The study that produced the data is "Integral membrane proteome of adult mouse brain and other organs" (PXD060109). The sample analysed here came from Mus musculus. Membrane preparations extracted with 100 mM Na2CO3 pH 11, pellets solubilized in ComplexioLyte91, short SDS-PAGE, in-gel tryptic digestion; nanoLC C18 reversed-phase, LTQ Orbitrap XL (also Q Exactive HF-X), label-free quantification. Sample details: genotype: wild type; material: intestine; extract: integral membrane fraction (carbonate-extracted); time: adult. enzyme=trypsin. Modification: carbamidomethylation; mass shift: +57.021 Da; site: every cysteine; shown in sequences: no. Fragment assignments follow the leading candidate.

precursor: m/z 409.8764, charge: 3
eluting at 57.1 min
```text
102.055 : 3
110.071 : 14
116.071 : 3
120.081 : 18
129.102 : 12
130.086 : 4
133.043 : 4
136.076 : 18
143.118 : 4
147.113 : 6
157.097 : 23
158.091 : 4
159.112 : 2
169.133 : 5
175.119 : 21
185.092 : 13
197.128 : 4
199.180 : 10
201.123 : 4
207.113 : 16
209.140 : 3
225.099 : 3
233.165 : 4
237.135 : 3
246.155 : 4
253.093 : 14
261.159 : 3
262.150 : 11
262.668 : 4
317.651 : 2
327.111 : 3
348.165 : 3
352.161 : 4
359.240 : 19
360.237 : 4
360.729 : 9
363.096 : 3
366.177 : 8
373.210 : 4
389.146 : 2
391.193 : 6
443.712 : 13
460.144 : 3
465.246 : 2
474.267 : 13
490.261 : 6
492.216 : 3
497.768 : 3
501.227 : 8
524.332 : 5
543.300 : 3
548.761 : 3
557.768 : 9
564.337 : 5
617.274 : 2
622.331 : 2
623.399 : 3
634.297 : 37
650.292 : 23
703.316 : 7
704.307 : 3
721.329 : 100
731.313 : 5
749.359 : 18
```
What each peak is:
175.119 → y1
262.150 → y2
391.193 → y3
490.261 → y4
650.292 → y5
749.359 → y6
443.712 → y7++
501.227 → y8++
557.768 → y9++
158.091 → y1-NH3
366.177 → y6-H2O++
492.216 → y8-H2O++
548.761 → y9-H2O++
199.180 → a2
352.161 → internal DHV
389.146 → internal CVE
465.246 → internal LDHV
102.055 → imm(E)
110.071 → imm(H)
133.043 → imm(C(cam))
Peptide call: LLDHVCVESR
Probability: 99%
Elemental formula: C51H86N16O17S
Calculated monoisotopic mass: 1226.6078 Da
Error: -0.3 ppm
Cleavages seen: 9 of 9
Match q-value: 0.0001
Source protein: GH3 domain-containing protein (Ghdc, Q99J23)
Protein positions: 419-428
Precursor neutral mass: 1226.607 Da